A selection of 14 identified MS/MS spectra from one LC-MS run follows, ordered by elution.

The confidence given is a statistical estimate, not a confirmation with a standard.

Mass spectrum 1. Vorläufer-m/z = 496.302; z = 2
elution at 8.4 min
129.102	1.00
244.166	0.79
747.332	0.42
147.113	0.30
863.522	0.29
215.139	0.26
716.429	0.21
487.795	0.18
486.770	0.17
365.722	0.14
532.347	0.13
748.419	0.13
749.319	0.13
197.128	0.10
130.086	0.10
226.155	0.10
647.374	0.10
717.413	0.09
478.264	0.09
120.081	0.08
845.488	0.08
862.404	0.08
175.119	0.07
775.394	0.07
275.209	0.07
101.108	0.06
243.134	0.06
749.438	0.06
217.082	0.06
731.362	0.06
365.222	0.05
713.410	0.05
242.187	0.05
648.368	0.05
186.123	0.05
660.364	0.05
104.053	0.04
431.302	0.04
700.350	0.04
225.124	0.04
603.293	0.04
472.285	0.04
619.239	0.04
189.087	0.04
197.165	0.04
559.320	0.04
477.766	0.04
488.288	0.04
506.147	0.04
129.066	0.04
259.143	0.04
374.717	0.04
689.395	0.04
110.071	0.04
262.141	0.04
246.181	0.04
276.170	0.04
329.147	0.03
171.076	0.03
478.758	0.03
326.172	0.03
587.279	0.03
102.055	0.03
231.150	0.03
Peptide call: KFAEQLKK - 0.90
Cleavages seen: 3 of 7
Fragment assignments: 147.11 [y1], 275.21 [y2], 716.43 [y6], 276.17 [b2], 845.49 [b7], 129.10 [y1-H2O], 130.09 [y1-NH3], 259.14 [b2-NH3], 587.28 [b5-NH3], 101.11 [a1], 102.06 [immonium E], 120.08 [immonium F]

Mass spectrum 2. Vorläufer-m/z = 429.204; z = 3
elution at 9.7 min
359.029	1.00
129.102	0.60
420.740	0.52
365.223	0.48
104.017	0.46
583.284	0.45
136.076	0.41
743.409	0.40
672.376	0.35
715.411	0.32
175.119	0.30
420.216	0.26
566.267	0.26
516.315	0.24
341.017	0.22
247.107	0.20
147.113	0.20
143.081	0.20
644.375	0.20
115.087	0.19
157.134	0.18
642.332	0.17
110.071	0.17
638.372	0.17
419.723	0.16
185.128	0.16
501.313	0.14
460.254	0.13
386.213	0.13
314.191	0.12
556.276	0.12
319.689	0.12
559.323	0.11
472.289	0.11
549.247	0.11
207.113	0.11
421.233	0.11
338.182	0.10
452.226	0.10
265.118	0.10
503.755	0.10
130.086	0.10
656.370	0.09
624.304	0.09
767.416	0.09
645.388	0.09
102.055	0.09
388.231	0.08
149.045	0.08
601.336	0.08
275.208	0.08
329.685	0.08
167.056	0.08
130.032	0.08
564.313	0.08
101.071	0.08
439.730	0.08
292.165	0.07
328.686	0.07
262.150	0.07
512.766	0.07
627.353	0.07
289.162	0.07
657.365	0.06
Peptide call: C[+71.0371]SEQEHLVNR - 0.90
Fragment assignments: 175.12 [y1], 289.16 [y2], 388.23 [y3], 501.31 [y4], 638.37 [y5], 319.69 [y5²⁺], 767.42 [y6], 512.77 [y8²⁺], 556.28 [y9²⁺], 439.73 [y7-NH3²⁺], 503.76 [y8-H2O²⁺], 101.07 [immonium Q], 102.06 [immonium E], 110.07 [immonium H]

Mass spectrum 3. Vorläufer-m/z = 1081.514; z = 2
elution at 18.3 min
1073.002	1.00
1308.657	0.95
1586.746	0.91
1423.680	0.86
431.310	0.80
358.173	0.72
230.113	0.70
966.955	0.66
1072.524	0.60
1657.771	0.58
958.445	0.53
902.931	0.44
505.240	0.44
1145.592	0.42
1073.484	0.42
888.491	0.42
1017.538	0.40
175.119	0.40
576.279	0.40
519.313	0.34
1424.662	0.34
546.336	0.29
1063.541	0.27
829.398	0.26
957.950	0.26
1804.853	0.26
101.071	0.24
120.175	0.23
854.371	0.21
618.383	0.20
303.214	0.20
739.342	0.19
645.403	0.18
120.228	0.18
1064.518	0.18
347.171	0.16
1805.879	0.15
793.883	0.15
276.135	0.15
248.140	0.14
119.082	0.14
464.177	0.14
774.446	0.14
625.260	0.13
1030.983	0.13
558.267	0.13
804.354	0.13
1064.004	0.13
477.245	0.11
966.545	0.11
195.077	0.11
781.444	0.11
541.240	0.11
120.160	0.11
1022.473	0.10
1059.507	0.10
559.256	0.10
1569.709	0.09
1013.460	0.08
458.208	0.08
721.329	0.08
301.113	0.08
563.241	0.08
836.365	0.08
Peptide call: TQQFAYDYQENEVDKKR - 0.99
Cleavages seen: 16 of 16
Fragment assignments: 175.12 [y1], 303.21 [y2], 431.31 [y3], 546.34 [y4], 645.40 [y5], 774.45 [y6], 888.49 [y7], 1017.54 [y8], 1145.59 [y9], 1308.66 [y10], 1423.68 [y11], 1586.75 [y12], 793.88 [y12²⁺], 1657.77 [y13], 829.40 [y13²⁺], 1804.85 [y14], 902.93 [y14²⁺], 966.96 [y15²⁺], 1030.98 [y16²⁺], 230.11 [b2], 358.17 [b3], 505.24 [b4], 576.28 [b5], 739.34 [b6], 854.37 [b7], 1569.71 [y12-NH3], 957.95 [y15-H2O²⁺], 958.45 [y15-NH3²⁺], 1022.47 [y16-NH3²⁺], 558.27 [b5-H2O], 559.26 [b5-NH3], 721.33 [b6-H2O], 836.37 [b7-H2O], 477.25 [a4], 1073.00 [parent-NH3²⁺], 248.14 [internal QF-CO], 276.14 [internal QF], 347.17 [internal QFA], 101.07 [immonium Q]

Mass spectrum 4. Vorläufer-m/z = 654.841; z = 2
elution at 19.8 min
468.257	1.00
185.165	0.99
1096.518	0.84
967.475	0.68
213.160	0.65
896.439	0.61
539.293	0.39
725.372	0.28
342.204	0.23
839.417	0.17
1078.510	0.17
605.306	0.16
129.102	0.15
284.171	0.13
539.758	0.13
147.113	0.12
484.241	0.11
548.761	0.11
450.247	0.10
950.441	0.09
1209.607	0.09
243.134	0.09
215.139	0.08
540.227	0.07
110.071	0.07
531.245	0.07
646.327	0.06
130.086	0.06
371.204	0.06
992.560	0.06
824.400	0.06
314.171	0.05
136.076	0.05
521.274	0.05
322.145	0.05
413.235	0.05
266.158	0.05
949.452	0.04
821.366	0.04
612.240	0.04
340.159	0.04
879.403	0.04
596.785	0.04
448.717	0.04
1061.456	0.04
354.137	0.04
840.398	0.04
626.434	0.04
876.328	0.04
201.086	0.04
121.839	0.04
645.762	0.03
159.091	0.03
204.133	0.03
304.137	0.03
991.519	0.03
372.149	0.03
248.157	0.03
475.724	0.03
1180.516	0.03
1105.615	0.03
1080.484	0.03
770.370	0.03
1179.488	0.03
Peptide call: VLEAGNWAPSHK - 0.99
Cleavages seen: 11 of 11
Fragment assignments: 147.11 [y1], 284.17 [y2], 371.20 [y3], 468.26 [y4], 539.29 [y5], 725.37 [y6], 839.42 [y7], 896.44 [y8], 967.48 [y9], 484.24 [y9²⁺], 1096.52 [y10], 548.76 [y10²⁺], 1209.61 [y11], 605.31 [y11²⁺], 213.16 [b2], 342.20 [b3], 413.24 [b4], 129.10 [y1-H2O], 130.09 [y1-NH3], 450.25 [y4-H2O], 879.40 [y8-NH3], 950.44 [y9-NH3], 475.72 [y9-NH3²⁺], 1078.51 [y10-H2O], 539.76 [y10-H2O²⁺], 596.79 [y11-NH3²⁺], 824.40 [b8-NH3], 185.17 [a2], 646.33 [parent-NH3²⁺], 201.09 [internal EA], 215.14 [internal LE-CO], 243.13 [internal LE], 314.17 [internal LEA], 372.15 [internal EAGN], 110.07 [immonium H], 159.09 [immonium W]

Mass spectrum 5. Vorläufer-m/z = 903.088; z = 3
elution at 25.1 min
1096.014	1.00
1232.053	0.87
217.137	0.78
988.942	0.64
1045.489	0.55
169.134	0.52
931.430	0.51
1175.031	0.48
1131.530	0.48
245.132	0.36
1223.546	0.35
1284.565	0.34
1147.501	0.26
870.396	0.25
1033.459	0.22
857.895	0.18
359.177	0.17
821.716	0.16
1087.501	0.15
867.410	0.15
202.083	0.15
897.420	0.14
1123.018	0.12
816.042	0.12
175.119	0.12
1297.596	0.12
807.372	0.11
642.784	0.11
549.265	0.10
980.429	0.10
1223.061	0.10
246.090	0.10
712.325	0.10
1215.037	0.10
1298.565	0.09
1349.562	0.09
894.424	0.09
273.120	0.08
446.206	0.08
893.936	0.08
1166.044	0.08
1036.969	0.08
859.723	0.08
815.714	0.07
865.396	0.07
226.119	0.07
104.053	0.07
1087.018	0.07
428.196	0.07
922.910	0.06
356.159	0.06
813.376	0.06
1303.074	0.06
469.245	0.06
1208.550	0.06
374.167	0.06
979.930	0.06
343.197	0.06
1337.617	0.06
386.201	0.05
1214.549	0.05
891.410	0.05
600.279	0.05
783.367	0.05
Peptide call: LMNSATLDFTNSKHNYGTYGSTER - 0.99
Cleavages seen: 19 of 23
Fragment assignments: 175.12 [y1], 549.27 [y5], 712.33 [y6], 813.38 [y7], 870.40 [y8], 1033.46 [y9], 1147.50 [y10], 1284.57 [y11], 642.78 [y11²⁺], 807.37 [y14²⁺], 857.90 [y15²⁺], 931.43 [y16²⁺], 988.94 [y17²⁺], 1045.49 [y18²⁺], 1096.01 [y19²⁺], 1131.53 [y20²⁺], 1175.03 [y21²⁺], 1232.05 [y22²⁺], 821.72 [y22³⁺], 1297.60 [y23²⁺], 865.40 [y23³⁺], 245.13 [b2], 359.18 [b3], 446.21 [b4], 1208.55 [b11], 922.91 [y16-NH3²⁺], 979.93 [y17-H2O²⁺], 980.43 [y17-NH3²⁺], 1036.97 [y18-NH3²⁺], 1087.50 [y19-NH3²⁺], 1123.02 [y20-NH3²⁺], 1166.04 [y21-H2O²⁺], 1223.06 [y22-H2O²⁺], 1223.55 [y22-NH3²⁺], 428.20 [b4-H2O], 600.28 [b6-H2O], 217.14 [a2], 897.42 [parent-NH3³⁺], 202.08 [internal NS], 246.09 [internal MN], 273.12 [internal NSA], 374.17 [internal NSAT], 104.05 [immonium M]

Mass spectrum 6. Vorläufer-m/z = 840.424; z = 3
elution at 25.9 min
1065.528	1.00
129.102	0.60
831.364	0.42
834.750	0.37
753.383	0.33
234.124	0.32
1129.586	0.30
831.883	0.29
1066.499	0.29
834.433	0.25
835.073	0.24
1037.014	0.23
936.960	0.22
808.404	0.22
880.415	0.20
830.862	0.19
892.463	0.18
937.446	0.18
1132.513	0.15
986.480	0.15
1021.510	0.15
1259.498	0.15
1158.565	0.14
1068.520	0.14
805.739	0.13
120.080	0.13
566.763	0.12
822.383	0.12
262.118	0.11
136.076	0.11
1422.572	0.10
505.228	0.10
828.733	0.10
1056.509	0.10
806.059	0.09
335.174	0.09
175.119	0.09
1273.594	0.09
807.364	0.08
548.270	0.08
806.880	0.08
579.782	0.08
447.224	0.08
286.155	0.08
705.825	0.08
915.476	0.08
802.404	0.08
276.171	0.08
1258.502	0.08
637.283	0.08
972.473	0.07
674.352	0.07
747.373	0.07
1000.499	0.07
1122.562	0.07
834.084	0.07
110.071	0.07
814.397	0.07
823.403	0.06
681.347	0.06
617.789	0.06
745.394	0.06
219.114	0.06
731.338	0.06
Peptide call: NFKGTVLFTTHDHEFANTVANR - 0.99
Cleavages seen: 16 of 21
Fragment assignments: 175.12 [y1], 674.35 [y6], 745.39 [y7], 892.46 [y8], 1021.51 [y9], 1158.57 [y10], 579.78 [y10²⁺], 1273.59 [y11], 705.83 [y12²⁺], 806.88 [y14²⁺], 880.42 [y15²⁺], 936.96 [y16²⁺], 986.48 [y17²⁺], 1037.01 [y18²⁺], 1065.53 [y19²⁺], 1129.59 [y20²⁺], 753.38 [y20³⁺], 802.40 [y21³⁺], 262.12 [b2], 681.35 [b12²⁺], 814.40 [b14²⁺], 1056.51 [y19-H2O²⁺], 234.12 [a2], 834.75 [parent-NH3³⁺], 219.11 [internal FA], 276.17 [internal FK], 110.07 [immonium H], 120.08 [immonium F]

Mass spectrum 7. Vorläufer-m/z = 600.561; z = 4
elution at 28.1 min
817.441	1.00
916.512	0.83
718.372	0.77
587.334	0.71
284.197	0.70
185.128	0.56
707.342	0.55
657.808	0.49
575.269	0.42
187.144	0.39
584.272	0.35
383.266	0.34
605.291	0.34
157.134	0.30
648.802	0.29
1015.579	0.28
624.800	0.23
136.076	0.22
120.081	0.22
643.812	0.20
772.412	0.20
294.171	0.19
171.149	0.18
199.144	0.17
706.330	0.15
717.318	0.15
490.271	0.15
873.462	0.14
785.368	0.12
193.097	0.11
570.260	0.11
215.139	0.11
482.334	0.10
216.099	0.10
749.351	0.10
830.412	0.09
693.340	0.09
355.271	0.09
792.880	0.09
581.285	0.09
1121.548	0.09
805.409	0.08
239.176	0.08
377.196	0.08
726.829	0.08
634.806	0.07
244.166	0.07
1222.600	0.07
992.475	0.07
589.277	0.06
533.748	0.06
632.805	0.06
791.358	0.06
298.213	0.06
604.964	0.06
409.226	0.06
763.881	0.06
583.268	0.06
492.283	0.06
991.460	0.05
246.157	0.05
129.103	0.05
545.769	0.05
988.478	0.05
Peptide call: TAERVHEEGGTFVLTNAPIAMR - 0.90
Cleavages seen: 9 of 21
Fragment assignments: 377.20 [y3], 587.33 [y5], 294.17 [y5²⁺], 772.41 [y7], 873.46 [y8], 533.75 [b10²⁺], 584.27 [b11²⁺], 657.81 [b12²⁺], 707.34 [b13²⁺], 763.88 [b14²⁺], 581.29 [b16³⁺], 604.96 [b17³⁺], 991.46 [b9-H2O], 575.27 [b11-H2O²⁺], 648.80 [b12-H2O²⁺], 216.10 [internal GGT], 120.08 [immonium F]
Likely co-fragmented peptide: ALVVVLDNAASK (2+), giving 185.13 [b2], 284.20 [b3], 383.27 [b4], 482.33 [b5], 605.29 [y6], 718.37 [y7], 817.44 [y8], 916.51 [y9], 1015.58 [y10]

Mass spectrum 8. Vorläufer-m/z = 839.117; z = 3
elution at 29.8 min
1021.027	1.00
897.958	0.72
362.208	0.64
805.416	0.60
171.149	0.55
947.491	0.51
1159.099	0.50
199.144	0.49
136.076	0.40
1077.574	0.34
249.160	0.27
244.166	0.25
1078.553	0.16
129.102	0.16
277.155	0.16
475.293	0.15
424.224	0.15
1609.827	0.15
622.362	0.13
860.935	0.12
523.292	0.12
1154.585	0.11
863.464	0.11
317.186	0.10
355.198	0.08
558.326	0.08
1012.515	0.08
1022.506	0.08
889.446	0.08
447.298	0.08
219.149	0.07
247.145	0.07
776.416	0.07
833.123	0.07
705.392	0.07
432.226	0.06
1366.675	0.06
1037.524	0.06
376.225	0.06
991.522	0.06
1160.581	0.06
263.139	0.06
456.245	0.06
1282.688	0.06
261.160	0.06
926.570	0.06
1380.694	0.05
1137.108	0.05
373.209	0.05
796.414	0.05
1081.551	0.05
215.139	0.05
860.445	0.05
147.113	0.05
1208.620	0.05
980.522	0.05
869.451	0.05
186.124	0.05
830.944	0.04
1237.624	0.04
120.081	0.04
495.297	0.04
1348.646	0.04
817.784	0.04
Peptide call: VVYIFVGQPTEKYQSAFGKEPK - 0.99
Cleavages seen: 16 of 21
Fragment assignments: 147.11 [y1], 244.17 [y2], 373.21 [y3], 558.33 [y5], 705.39 [y6], 863.46 [y8], 991.52 [y9], 1154.59 [y10], 1282.69 [y11], 1609.83 [y14], 805.42 [y14²⁺], 869.45 [y15²⁺], 897.96 [y16²⁺], 947.49 [y17²⁺], 1021.03 [y18²⁺], 1077.57 [y19²⁺], 1159.10 [y20²⁺], 199.14 [b2], 362.21 [b3], 475.29 [b4], 622.36 [b5], 129.10 [y1-H2O], 355.20 [y3-H2O], 796.41 [y14-H2O²⁺], 860.45 [y15-H2O²⁺], 860.94 [y15-NH3²⁺], 889.45 [y16-NH3²⁺], 1012.52 [y18-NH3²⁺], 171.15 [a2], 447.30 [a4], 186.12 [internal GK], 219.15 [internal FV-CO], 247.15 [internal FV], 249.16 [internal YI-CO], 261.16 [internal IF], 263.14 [internal VY], 277.16 [internal YI], 376.23 [internal VYI], 424.22 [internal YIF], 432.23 [internal FVGQ], 456.25 [internal PTEK], 523.29 [internal VYIF], 120.08 [immonium F], 136.08 [immonium Y]

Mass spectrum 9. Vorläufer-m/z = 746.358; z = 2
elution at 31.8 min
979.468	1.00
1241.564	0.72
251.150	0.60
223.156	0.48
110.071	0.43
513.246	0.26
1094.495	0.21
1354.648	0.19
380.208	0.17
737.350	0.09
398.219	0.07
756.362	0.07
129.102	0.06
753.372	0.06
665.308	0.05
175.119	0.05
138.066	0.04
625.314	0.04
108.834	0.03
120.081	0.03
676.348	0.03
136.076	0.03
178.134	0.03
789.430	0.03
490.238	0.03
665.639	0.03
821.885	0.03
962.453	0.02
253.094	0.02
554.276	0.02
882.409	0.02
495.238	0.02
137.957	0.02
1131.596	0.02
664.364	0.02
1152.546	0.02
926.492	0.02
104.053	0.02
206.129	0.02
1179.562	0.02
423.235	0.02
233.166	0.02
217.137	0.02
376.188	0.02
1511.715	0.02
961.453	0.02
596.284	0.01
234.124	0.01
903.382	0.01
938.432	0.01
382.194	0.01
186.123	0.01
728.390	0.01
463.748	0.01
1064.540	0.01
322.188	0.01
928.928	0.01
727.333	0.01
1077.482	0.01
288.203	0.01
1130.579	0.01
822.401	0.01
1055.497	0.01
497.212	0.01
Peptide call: HLFDPEQAMTFR - 0.99
Cleavages seen: 11 of 11
Fragment assignments: 175.12 [y1], 322.19 [y2], 423.24 [y3], 554.28 [y4], 625.31 [y5], 753.37 [y6], 882.41 [y7], 979.47 [y8], 490.24 [y8²⁺], 1094.50 [y9], 1241.56 [y10], 1354.65 [y11], 251.15 [b2], 398.22 [b3], 513.25 [b4], 938.43 [b8], 961.45 [y8-H2O], 380.21 [b3-H2O], 495.24 [b4-H2O], 223.16 [a2], 737.35 [parent-H2O²⁺], 376.19 [internal LFD], 104.05 [immonium M], 110.07 [immonium H], 120.08 [immonium F]

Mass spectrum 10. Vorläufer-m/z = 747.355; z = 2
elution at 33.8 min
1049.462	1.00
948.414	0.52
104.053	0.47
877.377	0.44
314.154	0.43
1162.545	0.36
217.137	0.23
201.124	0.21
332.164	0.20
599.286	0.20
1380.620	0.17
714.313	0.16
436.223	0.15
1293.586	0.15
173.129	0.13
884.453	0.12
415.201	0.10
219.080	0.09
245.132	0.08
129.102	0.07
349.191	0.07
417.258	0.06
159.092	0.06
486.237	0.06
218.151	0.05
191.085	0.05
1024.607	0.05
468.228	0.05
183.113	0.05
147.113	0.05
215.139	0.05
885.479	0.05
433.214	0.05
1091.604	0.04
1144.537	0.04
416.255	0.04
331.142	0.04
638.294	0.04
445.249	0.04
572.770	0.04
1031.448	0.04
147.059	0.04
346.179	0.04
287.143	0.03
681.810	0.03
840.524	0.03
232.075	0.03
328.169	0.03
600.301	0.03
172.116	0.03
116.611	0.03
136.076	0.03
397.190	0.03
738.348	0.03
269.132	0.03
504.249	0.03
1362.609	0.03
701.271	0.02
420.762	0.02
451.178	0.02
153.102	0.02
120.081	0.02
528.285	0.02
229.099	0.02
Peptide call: ISMLTAYDYSMAK - 0.99
Cleavages seen: 12 of 12
Fragment assignments: 147.11 [y1], 218.15 [y2], 349.19 [y3], 436.22 [y4], 599.29 [y5], 714.31 [y6], 877.38 [y7], 948.41 [y8], 1049.46 [y9], 1162.55 [y10], 1293.59 [y11], 1380.62 [y12], 201.12 [b2], 332.16 [b3], 445.25 [b4], 129.10 [y1-H2O], 1031.45 [y9-H2O], 1144.54 [y10-H2O], 572.77 [y10-H2O²⁺], 638.29 [y11-H2O²⁺], 1362.61 [y12-H2O], 681.81 [y12-H2O²⁺], 183.11 [b2-H2O], 314.15 [b3-H2O], 528.29 [b5-H2O], 173.13 [a2], 738.35 [parent-H2O²⁺], 191.09 [internal SM-CO], 215.14 [internal LT], 217.14 [internal ML-CO], 219.08 [internal SM], 245.13 [internal ML], 328.17 [internal MLT-H2O], 346.18 [internal MLT], 433.21 [internal SMLT], 104.05 [immonium M], 136.08 [immonium Y]

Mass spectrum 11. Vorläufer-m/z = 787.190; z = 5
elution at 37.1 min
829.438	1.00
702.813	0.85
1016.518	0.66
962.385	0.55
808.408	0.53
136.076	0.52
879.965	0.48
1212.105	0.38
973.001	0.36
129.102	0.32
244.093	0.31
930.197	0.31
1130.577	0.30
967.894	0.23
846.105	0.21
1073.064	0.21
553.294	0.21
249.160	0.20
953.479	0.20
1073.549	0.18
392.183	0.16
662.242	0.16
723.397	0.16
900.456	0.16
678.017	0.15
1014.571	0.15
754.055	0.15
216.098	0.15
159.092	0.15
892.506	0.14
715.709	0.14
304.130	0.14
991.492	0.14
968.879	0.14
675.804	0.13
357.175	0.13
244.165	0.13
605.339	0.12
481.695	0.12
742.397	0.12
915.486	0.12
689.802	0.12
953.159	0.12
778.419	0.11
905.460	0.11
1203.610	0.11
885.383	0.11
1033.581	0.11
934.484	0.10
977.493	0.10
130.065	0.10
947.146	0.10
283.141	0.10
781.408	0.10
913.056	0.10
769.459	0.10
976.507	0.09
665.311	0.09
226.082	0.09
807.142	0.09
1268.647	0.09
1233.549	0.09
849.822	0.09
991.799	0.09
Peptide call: DGKPYNDGDLGTYIYDISWTPDGKELLYHSTNRK - 0.90
Cleavages seen: 14 of 33
Fragment assignments: 605.34 [y5], 742.40 [y6], 905.46 [y7], 723.40 [y12²⁺], 829.44 [y14²⁺], 553.29 [y14³⁺], 879.97 [y15²⁺], 973.00 [y16²⁺], 1016.52 [y17²⁺], 678.02 [y17³⁺], 1073.06 [y18²⁺], 715.71 [y18³⁺], 1130.58 [y19²⁺], 754.06 [y19³⁺], 1212.11 [y20²⁺], 808.41 [y20³⁺], 1268.65 [y21²⁺], 846.11 [y21³⁺], 900.46 [y22³⁺], 962.39 [b9], 481.70 [b9²⁺], 1233.55 [b12], 129.10 [y1-H2O], 283.14 [b3-H2O], 689.80 [b13-H2O²⁺], 885.38 [b16-H2O²⁺], 216.10 [internal TN], 392.18 [internal IYD], 662.24 [internal PYNDGD], 136.08 [immonium Y], 159.09 [immonium W]

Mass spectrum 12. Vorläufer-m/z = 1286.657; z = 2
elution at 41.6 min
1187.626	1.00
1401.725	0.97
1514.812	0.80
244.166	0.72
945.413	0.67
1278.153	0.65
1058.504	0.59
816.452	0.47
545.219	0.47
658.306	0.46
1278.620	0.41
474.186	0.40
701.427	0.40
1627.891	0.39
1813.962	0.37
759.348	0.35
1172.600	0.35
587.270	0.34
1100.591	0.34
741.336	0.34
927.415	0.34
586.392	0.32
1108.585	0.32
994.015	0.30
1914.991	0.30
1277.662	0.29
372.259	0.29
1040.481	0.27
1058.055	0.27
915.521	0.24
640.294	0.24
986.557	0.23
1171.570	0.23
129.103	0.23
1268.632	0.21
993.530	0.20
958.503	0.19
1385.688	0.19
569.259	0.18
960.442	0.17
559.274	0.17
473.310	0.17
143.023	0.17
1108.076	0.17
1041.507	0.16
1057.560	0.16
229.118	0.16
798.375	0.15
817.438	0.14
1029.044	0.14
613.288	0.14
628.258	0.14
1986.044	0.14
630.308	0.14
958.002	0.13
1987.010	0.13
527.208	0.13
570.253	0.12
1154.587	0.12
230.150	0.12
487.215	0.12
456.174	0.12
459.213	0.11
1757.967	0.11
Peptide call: IDETGAATGEIIDVSNAVDDLTKPK - 0.99
Cleavages seen: 20 of 24
Fragment assignments: 244.17 [y2], 372.26 [y3], 473.31 [y4], 586.39 [y5], 701.43 [y6], 816.45 [y7], 915.52 [y8], 986.56 [y9], 1100.59 [y10], 1187.63 [y11], 1401.73 [y13], 1514.81 [y14], 1627.89 [y15], 1813.96 [y17], 1914.99 [y18], 958.00 [y18²⁺], 1986.04 [y19], 993.53 [y19²⁺], 1029.04 [y20²⁺], 1057.56 [y21²⁺], 1108.08 [y22²⁺], 1172.60 [y23²⁺], 229.12 [b2], 459.21 [b4], 587.27 [b6], 658.31 [b7], 759.35 [b8], 945.41 [b10], 1058.50 [b11], 1171.57 [b12], 1385.69 [b14], 129.10 [y1-H2O], 569.26 [b6-H2O], 640.29 [b7-H2O], 741.34 [b8-H2O], 798.38 [b9-H2O], 927.42 [b10-H2O], 1040.48 [b11-H2O], 559.27 [a6], 630.31 [a7], 1277.66 [parent-H2O²⁺], 1278.15 [parent-NH3²⁺], 230.15 [internal TK], 958.50 [y18²⁺+i], 1058.06 [y21²⁺+i], 1108.59 [y22²⁺+i]

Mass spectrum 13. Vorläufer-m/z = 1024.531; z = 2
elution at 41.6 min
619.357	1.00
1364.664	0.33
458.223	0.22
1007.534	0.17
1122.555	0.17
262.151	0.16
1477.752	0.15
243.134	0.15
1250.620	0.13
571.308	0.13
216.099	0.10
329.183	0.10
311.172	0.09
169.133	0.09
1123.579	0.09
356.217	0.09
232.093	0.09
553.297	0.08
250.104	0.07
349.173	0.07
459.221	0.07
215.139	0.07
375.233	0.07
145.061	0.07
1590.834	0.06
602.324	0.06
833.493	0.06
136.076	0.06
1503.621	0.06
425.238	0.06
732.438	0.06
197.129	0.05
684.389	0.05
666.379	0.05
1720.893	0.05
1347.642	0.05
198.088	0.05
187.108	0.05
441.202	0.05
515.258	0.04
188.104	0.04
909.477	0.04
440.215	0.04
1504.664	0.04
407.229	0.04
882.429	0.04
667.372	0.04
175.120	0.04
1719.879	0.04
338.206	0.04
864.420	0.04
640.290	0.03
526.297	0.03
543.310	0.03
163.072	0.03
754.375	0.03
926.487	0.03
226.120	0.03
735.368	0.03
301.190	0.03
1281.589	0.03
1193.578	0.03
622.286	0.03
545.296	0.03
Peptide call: NTIELLNQDC[+71.0371]TIPFISR - 0.90
Fragment assignments: 175.12 [y1], 262.15 [y2], 375.23 [y3], 619.36 [y5], 732.44 [y6], 833.49 [y7], 1007.53 [y8], 1122.56 [y9], 1250.62 [y10], 1364.66 [y11], 1477.75 [y12], 1590.83 [y13], 1719.88 [y14], 216.10 [b2], 329.18 [b3], 458.22 [b4], 571.31 [b5], 684.39 [b6], 926.49 [b8], 602.32 [y5-NH3], 1347.64 [y11-NH3], 198.09 [b2-H2O], 311.17 [b3-H2O], 440.22 [b4-H2O], 441.20 [b4-NH3], 553.30 [b5-H2O], 666.38 [b6-H2O], 667.37 [b6-NH3], 909.48 [b8-NH3], 188.10 [a2], 301.19 [a3], 543.31 [a5], 197.13 [internal TI-H2O], 215.14 [internal TI], 243.13 [internal IE], 338.21 [internal IEL-H2O], 356.22 [internal IEL], 1720.89 [y14+i]

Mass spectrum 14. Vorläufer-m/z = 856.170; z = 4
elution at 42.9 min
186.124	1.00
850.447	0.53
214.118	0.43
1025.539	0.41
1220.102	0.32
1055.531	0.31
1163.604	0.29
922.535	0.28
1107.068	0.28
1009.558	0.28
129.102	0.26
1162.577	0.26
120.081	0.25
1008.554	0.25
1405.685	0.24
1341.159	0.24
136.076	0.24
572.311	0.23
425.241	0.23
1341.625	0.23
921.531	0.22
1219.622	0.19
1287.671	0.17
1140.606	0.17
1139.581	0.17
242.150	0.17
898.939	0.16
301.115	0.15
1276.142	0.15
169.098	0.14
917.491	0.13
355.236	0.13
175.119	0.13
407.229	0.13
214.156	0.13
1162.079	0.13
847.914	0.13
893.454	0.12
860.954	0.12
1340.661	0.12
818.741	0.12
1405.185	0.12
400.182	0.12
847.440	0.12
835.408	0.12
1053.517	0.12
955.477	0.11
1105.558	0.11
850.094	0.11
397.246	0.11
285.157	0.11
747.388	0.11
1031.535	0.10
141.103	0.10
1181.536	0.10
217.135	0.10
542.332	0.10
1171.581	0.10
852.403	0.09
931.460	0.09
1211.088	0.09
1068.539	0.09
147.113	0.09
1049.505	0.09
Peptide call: NVADNVEELDNVSLIHLDHLSQMTDETLEK - 0.90
Cleavages seen: 14 of 29
Fragment assignments: 147.11 [y1], 835.41 [y7], 1181.54 [y10], 898.94 [y15²⁺], 955.48 [y16²⁺], 1055.53 [y18²⁺], 1162.08 [y20²⁺], 1276.14 [y22²⁺], 1340.66 [y23²⁺], 1405.19 [y24²⁺], 214.12 [b2], 285.16 [b3], 400.18 [b4], 1049.51 [b28³⁺], 129.10 [y1-H2O], 1211.09 [y21-NH3²⁺], 1220.10 [b22-NH3²⁺], 186.12 [a2], 301.12 [internal ADN], 1162.58 [y20²⁺+i], 1341.16 [y23²⁺+i], 1405.69 [y24²⁺+i]

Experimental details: The study's record names Cellulophaga lytica and Pseudosulfitobacter pseudonitzschiae. Experimental condition: material: cells from agar colonies; medium: RMAR agar (1.2% agar). Enzyme: trypsin. The mass spectrometer used was Orbitrap Exploris 480, with HCD as the fragmentation method.